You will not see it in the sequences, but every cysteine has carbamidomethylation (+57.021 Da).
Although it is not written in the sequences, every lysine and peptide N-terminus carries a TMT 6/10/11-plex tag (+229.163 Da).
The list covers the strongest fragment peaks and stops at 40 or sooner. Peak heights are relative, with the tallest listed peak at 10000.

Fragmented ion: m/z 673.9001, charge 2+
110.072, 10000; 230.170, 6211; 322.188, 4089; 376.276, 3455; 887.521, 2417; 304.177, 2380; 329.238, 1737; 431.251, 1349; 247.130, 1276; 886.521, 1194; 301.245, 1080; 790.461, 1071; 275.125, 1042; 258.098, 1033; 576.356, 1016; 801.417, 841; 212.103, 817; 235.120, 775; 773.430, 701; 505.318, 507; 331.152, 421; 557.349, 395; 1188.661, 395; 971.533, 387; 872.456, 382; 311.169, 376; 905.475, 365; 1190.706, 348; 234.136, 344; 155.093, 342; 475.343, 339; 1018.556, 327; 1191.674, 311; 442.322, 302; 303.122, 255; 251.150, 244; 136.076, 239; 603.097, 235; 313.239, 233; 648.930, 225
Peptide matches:
1. VIDDEAVK | very high
Precursor error: -0.2 ppm
Intensity explained: 33%
Protein's organism: Homo sapiens
Observed mass: 1345.786 Da
Residues whose order the peaks leave open: D4-E5
Ion assignments:
230.170,intact tag
301.245,a_1
329.238,b_1
376.276,y_1
442.322,b_2
475.343,y_2
557.349,b_3
773.430,y_5-17
801.417,b_5
872.456,b_6
905.475,y_6
1018.556,y_7

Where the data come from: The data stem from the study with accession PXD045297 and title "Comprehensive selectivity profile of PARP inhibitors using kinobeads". The sample was prepared from Homo sapiens. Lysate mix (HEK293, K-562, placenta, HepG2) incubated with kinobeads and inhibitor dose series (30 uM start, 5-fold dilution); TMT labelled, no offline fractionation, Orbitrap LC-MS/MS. Experimental condition: material: lysate mix of HEK293, K-562, HepG2 cells and placenta; method: kinobeads pull-down, TMT labelled. Protease: trypsin.